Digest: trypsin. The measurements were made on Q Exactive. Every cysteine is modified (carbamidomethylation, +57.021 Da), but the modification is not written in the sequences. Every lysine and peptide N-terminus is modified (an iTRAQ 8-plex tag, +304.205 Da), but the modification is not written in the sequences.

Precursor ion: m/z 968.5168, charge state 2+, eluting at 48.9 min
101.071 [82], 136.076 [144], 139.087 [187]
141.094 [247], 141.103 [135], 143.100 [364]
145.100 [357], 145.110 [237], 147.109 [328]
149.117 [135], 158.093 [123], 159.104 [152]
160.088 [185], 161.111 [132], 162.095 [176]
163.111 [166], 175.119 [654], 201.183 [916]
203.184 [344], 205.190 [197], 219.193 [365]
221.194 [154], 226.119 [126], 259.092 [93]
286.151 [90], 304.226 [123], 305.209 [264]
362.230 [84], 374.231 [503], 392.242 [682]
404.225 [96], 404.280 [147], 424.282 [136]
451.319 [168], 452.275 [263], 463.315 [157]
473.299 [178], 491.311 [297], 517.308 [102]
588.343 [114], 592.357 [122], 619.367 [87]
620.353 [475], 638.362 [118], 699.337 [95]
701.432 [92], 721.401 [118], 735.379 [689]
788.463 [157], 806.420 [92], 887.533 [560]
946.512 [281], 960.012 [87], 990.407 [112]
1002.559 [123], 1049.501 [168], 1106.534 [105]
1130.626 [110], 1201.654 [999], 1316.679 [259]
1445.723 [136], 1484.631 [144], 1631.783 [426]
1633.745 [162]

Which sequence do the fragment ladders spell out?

The 2+ precursor at m/z 968.5168 corresponds to a neutral mass of 1935.019 Da.

y ladder as read from the C-terminus, with water plus a proton (19.018) as the base:
y1 175.119: +156.101 = R
y3 404.225: +229.106 = a gap, perhaps Q + T
y4 517.308: +113.083 = L/I
y5 588.343: +71.035 = A
y6 701.432: +113.089 = L/I
y7 788.463: +87.031 = S
y8 887.533: +99.070 = V
y9 1002.559: +115.026 = D
y10 1130.626: +128.067 = Q
y11 1201.654: +71.028 = A
y12 1316.679: +115.025 = D
y13 1445.723: +129.044 = E
From the end of the y ladder to the whole peptide (MH+): 490.30 = a gap, perhaps W, or S + V, after taking off the terminal +304.21

For the b series, read from the N-terminus and start from a proton (1.007):
b1 392.242: +391.235 = S with the terminal +304.21
b2 491.311: +99.069 = V
b3 620.353: +129.042 = E
b4 735.379: +115.026 = D
b5 806.420: +71.041 = A
b7 1049.501: +243.081 = a gap, perhaps D + Q, or E + N, or G + W

Combined: SVEDAQDVSLAL<gap 229.106>R. These steps give only the mass of each gap. Each L may be isoleucine.

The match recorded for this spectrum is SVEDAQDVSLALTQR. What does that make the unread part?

- TQ: calculated 229.106, observed 229.106
Whole peptide: calculated 1935.022 Da, measured 1935.019.

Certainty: 99%
Peak identities:
  101.071 immonium Q
  158.093 y1-NH3
  175.119 y1
  286.151 y2-NH3
  392.242 b1
  404.225 y3
  463.315 a2
  473.299 b2-H2O
  491.311 b2
  517.308 y4
  588.343 y5
  592.357 a3
  620.353 b3
  701.432 y6
  735.379 b4
  788.463 y7
  806.420 b5
  887.533 y8
  960.012 parent-NH3²⁺
  1002.559 y9
  1049.501 b7
  1130.626 y10
  1201.654 y11
  1316.679 y12
  1445.723 y13